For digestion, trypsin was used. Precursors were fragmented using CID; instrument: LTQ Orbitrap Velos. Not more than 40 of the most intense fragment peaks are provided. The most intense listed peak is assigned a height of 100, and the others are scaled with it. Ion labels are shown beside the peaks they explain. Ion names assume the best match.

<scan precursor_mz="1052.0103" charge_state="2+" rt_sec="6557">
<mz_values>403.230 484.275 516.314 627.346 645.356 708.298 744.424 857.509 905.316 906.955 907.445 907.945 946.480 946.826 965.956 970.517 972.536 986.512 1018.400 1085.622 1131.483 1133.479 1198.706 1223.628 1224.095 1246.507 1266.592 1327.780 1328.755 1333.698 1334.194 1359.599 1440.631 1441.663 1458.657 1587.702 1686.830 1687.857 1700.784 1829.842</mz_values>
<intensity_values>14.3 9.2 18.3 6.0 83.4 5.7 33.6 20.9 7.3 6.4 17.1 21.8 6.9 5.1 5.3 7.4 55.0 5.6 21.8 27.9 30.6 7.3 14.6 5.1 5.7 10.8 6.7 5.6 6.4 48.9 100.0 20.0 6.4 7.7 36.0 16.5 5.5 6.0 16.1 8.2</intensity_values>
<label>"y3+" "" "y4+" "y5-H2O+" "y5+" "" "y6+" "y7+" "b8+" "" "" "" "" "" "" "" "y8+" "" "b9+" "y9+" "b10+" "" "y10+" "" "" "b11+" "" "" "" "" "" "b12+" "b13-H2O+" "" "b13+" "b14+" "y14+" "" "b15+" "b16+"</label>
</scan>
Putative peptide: ADMVDDEELLDLVELEVR [very strong, 99%]
Chemical formula: C89H147N21O35S | Calculated mass: 2102.0089 Da | Error: -1.4 ppm | Share of listed intensity explained: 61% | Bonds covered: 10 of 17 | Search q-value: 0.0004 | Residues the ladder does not order: A1-V4, D5-E8, V17-R18